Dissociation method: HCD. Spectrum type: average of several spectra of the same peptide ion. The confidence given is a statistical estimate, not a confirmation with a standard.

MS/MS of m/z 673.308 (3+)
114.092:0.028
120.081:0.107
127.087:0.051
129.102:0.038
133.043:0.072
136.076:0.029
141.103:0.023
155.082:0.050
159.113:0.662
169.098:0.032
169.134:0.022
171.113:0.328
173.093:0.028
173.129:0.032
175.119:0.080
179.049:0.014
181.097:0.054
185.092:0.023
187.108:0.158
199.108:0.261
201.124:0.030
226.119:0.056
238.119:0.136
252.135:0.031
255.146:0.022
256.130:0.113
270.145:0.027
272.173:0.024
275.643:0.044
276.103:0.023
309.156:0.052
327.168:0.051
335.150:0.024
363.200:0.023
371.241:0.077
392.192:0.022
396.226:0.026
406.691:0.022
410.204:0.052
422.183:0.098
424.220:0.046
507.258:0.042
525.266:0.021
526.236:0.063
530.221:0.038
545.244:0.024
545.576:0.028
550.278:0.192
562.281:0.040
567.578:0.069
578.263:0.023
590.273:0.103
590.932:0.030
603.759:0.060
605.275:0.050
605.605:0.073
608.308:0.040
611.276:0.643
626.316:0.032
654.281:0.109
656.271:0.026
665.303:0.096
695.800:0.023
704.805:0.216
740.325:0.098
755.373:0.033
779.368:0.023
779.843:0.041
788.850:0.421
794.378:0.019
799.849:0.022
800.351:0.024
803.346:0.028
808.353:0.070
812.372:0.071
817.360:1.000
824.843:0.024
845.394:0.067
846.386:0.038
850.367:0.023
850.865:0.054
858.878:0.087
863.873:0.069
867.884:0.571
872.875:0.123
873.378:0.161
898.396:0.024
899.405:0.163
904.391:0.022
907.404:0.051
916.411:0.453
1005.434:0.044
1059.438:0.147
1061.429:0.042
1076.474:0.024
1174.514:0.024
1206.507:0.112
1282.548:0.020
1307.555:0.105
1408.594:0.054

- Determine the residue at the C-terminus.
  That is arginine (R).

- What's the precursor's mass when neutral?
  The neutral mass is 2016.902 Da, from (m/z − 1.00728) × 3.

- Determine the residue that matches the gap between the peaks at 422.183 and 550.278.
  With a residue mass of 128.095, lysine (K) matches the gap of 128.095.

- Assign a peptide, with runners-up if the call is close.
  SVPTGPATTFC(+57.02)SFDKSC(+57.02)R 99%

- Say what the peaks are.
  m/z 175.119: y1
m/z 335.150: y2
m/z 422.183: y3
m/z 550.278: y4
m/z 275.643: y4++
m/z 665.303: y5
m/z 812.372: y6
m/z 406.691: y6++
m/z 899.405: y7
m/z 1059.438: y8
m/z 530.221: y8++
m/z 603.759: y9++
m/z 1307.555: y10
m/z 654.281: y10++
m/z 1408.594: y11
m/z 704.805: y11++
m/z 740.325: y12++
m/z 788.850: y13++
m/z 817.360: y14++
m/z 867.884: y15++
m/z 916.411: y16++
m/z 611.276: y16+++
m/z 187.108: b2
m/z 695.800: y11-H2O++
m/z 779.843: y13-H2O++
m/z 808.353: y14-H2O++
m/z 858.878: y15-H2O++
m/z 907.404: y16-H2O++
m/z 169.098: b2-H2O
m/z 424.220: b5-H2O
m/z 159.113: a2
m/z 127.087: internal-GP-CO
m/z 155.082: internal-GP
m/z 171.113: internal-PT-CO
m/z 173.093: internal-AT
m/z 181.097: internal-PT-H2O
m/z 199.108: internal-PT
m/z 226.119: internal-GPA
m/z 238.119: internal-PTG-H2O
m/z 252.135: internal-PAT-H2O
m/z 256.130: internal-PTG
m/z 270.145: internal-PAT
m/z 327.168: internal-TGPA
m/z 525.266: internal-PTGPAT
m/z 120.081: Imm-F
m/z 133.043: Imm-C(cam)